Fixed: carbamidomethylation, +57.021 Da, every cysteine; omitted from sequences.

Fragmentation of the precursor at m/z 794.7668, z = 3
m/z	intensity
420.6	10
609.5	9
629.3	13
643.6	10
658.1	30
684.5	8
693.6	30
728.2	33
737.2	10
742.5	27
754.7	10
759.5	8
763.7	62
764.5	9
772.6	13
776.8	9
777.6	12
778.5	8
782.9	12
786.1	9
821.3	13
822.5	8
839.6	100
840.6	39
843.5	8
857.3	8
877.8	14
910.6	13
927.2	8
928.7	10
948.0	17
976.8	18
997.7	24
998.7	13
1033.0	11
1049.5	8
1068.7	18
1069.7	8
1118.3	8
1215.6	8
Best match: AELDSLLTDEQVASAPVLVLGNK (strong, 90%)
Intensity explained: 78%
Cleavages seen: 10 of 22
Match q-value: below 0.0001
Order not fixed by the main ion series: A1-L6, L7-T8, D9-Q11, P16-L18, G21-K23
Marked peaks:
y(8)++: 420.6
b(6): 629.3
b(12)++: 658.1
b(13)-H2O++: 684.5
b(13)++: 693.6
b(14)-H2O++: 728.2
b(14)++: 737.2
b(7) or y(7): 742.5
b(15)-H2O++: 763.7
b(15)++: 772.6
y(16)++ or b(16)++: 821.3
y(8): 839.6
y(8) M+1: 840.6
b(8): 843.5
y(17)++: 877.8
y(9): 910.6
b(18)++: 927.2
b(19)++: 976.8
y(10): 997.7
y(10) M+1: 998.7
b(20)++: 1033.0
y(11): 1068.7
y(11) M+1: 1069.7
b(11): 1215.6

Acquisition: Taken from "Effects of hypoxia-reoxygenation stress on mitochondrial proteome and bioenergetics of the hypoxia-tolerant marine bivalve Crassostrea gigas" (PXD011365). Species sampled: Magallana gigas. enzyme=trypsin. Fragment m/z values are accurate only to about 0.5.